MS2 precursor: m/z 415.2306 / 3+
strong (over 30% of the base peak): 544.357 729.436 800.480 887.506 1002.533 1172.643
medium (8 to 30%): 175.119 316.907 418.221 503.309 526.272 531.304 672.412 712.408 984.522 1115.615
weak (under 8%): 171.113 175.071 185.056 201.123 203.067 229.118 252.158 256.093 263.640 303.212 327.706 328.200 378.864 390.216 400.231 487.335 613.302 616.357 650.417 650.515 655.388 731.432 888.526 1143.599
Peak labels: y1 at 175.119; y2 at 303.212; y4 at 487.335; y5 at 544.357; y6 at 672.412; y7 at 729.436; y8 at 800.480; y9 at 887.506; y10 at 1002.533; y11 at 1115.615; y12 at 1172.643; y6-NH3 at 655.388; y6-NH3^2 at 328.200; y7-NH3 at 712.408; y10-H2O at 984.522; internal-GL at 171.113; internal-DS-CO at 175.071; internal-DS-H2O at 185.056; internal-LD-CO at 201.123; internal-DS at 203.067; internal-LD at 229.118
Proposed peptide: AGLDSAGQGALKR
Confidence: confident
Chemical formula: C51H90N18O18 | Mass error: +1.5 ppm | Intensity explained: 82% | Precursor neutral mass: 1242.670 Da | Residues whose order the peaks leave open: A10-L11

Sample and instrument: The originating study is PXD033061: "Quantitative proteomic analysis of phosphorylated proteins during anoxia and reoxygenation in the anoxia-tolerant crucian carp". The sample comes from Carassius carassius. Experimental condition: material: brain; extract: phosphopeptides (TiO2 enrichment). Enzymatic digestion was performed using trypsin. Instrument | Q Exactive.